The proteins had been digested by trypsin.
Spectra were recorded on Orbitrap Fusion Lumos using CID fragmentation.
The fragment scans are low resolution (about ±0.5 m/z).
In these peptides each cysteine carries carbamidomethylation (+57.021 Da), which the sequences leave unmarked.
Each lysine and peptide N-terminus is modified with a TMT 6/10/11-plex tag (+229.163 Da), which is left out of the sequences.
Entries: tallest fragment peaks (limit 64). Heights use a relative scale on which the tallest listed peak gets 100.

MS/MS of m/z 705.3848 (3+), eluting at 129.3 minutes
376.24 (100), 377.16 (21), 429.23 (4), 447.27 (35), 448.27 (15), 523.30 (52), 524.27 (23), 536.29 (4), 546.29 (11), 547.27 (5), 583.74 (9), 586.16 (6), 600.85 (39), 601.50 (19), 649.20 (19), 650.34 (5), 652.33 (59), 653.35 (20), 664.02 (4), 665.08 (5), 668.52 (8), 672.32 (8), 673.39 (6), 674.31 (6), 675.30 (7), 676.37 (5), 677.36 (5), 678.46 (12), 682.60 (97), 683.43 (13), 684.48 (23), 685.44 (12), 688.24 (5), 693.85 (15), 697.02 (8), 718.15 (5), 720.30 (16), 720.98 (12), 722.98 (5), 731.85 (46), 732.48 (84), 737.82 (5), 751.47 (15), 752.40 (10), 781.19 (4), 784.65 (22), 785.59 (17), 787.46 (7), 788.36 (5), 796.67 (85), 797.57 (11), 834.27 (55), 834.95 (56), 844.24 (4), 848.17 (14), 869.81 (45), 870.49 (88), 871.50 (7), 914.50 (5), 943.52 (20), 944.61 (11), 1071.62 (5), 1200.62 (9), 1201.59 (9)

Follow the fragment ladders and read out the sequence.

The 3+ precursor ion, m/z 705.3848, has neutral mass 2113.133 Da.

y ions in order from the C-terminus, measured from water plus a proton (19.018):
y1 376.24: +357.22 = K(+229.16)
y2 523.30: +147.06 = F
y3 652.33: +129.03 = E
y4 751.47: +99.14 = V
y5 914.50: +163.03 = Y
What is left from the last y ion to MH+: 1199.64 = a stretch that the mass alone does not identify

b series from the N-terminal end, starting value H+ (1.007):
b? 674.31: +673.30 = a mass that would fit K(+229.16) + S, after taking off the terminal +229.16
b? 787.46: +113.15 = L/I
b? 844.24: +56.78 = G
b? 943.52: +99.28 = V
b? 1071.62: +128.10 = Q
b? 1200.62: +129.00 = E

These steps get as far as [673.30 Da]LGVQEYVEFK, leaving the gaps open. I and L are not distinguished.

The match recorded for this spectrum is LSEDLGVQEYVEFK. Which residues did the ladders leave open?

(tmt)-LSED weighs 673.349, for the gap of 673.30.
Peptide mass: 2113.135 Da (calculated).

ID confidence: 99%
Peak assignments: 376.24 [y1] | 377.16 [y1 isotope] | 523.30 [y2] | 524.27 [y2 isotope] | 536.29 [b8++] | 586.16 [y7++] | 600.85 [b9++] | 652.33 [y3] | 653.35 [y3 isotope] | 674.31 [b4] | 682.60 [b10++] | 720.98 [y10++] | 722.98 [b11-H2O++] | 731.85 [b11++] | 751.47 [y4] | 787.46 [b5] | 796.67 [b12++] | 844.24 [b6] | 869.81 [b13++] | 914.50 [y5] | 943.52 [b7] | 944.61 [b7 isotope] | 1071.62 [b8] | 1200.62 [b9]